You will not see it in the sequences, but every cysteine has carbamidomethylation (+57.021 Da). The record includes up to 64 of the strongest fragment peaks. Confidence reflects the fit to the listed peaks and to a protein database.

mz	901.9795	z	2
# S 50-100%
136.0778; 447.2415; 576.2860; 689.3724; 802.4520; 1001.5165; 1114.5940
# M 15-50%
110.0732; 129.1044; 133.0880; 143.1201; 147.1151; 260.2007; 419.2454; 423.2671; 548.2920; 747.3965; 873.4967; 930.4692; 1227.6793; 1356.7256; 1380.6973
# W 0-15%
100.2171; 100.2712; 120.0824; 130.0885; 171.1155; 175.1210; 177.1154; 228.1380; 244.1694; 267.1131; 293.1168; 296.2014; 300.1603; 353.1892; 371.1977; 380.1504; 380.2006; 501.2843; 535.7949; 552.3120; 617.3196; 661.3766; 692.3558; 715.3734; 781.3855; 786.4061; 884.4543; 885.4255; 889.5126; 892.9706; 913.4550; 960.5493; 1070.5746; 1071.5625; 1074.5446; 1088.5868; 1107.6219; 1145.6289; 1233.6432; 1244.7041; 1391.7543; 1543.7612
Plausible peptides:
  [-17.0265]-QVVHEILAQSYEYLK, probability 90%
PTMs: cyclisation to pyroglutamate on the N-terminus
Monoisotopic mass: 1801.9251 Da
Error: +10.8 ppm
Explained intensity: 81%
Cleavages seen: 12 of 14
Stretches of unproven order: Q1-V3
Explained peaks:
110.0732	imm(H)
129.1044	y1-H2O
130.0885	y1-NH3
136.0778	imm(Y)
147.1151	y1
260.2007	y2
267.1131	HE internal
293.1168	YE internal
380.1504	SYE internal
380.2006	HEI internal
419.2454	a4
423.2671	y3
447.2415	b4
501.2843	b9^2+
535.7949	b10-H2O^2+
548.2920	a5
552.3120	y4
576.2860	b5
617.3196	b11-H2O^2+
661.3766	a6
689.3724	b6
715.3734	y5
747.3965	y12^2+
802.4520	b7
873.4967	b8
892.9706	precursor-H2O^2+
930.4692	y7
1001.5165	y8
1070.5746	b10-H2O
1071.5625	b10-NH3
1088.5868	b10
1114.5940	y9
1227.6793	y10
1233.6432	b11-H2O
1356.7256	y11
1380.6973	b12
1543.7612	b13

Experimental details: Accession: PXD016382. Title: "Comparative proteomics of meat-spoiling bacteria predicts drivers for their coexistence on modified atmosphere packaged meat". Conditions of this sample: material: bacterial cells; medium: meat simulation medium; time: exponential growth phase. Proteolysis: trypsin. Instrument: Q Exactive HF-X; fragmentation: HCD.